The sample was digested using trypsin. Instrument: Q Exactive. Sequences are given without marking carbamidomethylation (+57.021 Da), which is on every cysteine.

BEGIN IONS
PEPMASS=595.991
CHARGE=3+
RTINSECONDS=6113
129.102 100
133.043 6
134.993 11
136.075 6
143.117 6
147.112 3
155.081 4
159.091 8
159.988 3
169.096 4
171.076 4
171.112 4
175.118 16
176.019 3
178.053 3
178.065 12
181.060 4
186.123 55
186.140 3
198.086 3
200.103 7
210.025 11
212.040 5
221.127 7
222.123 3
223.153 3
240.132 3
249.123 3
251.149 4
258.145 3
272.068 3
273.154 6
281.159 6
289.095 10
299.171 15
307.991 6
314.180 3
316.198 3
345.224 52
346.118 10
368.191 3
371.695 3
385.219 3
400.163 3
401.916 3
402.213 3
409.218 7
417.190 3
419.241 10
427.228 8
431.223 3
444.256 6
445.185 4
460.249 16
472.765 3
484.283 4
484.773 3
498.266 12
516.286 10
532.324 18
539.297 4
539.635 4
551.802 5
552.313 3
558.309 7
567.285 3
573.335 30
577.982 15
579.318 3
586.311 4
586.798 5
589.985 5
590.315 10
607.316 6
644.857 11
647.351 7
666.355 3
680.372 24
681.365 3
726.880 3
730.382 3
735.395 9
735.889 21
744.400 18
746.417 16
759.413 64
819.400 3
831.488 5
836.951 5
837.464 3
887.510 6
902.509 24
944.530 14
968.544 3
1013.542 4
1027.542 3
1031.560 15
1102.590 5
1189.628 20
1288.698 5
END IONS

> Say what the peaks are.
143.117 [internal AV-CO] | 159.091 [imm W] | 171.076 [b2+] | 171.112 [internal AV] | 175.118 [y1+] | 186.123 [internal GK] | 200.103 [internal QA] | 240.132 [internal AVS-H2O] | 258.145 [internal AVS] | 273.154 [internal SGK] | 281.159 [b3-H2O+] | 299.171 [b3+] | 314.180 [internal GKQ] | 345.224 [y3+] | 371.695 [y6-NH3++] | 385.219 [internal GKQA] | 409.218 [b4-H2O+] | 427.228 [b4+] | 444.256 [y7++] | 460.249 [y4+] | 472.765 [y8++] | 498.266 [b5+] | 516.286 [y9++] | 539.297 [y15+++] | 539.635 [y15+++ iso1] | 551.802 [y10++] | 558.309 [y16+++] | 573.335 [y5+] | 579.318 [b6-H2O+] | 586.311 [y11-H2O++] | 586.798 [y11-NH3++] | 589.985 [parent-H2O+++] | 590.315 [parent-NH3+++] | 607.316 [b12++] | 644.857 [y12++] | 666.355 [b7-H2O+] | 680.372 [y13++] | 735.395 [y14-H2O++] | 735.889 [y14-NH3++] | 744.400 [y14++] | 759.413 [y6+] | 836.951 [y16++] | 887.510 [y7+] | 944.530 [y8+] | 1013.542 [y9-H2O+] | 1027.542 [b11+] | 1031.560 [y9+] | 1102.590 [y10+] | 1189.628 [y11+] | 1288.698 [y12+]

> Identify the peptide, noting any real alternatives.
1. (+42.01)-AGKQAVSASGKWLDGIR (85%)
2. AGK(+42.01)QAVSASGKWLDGIR (10%)
The site of the modification is ambiguous.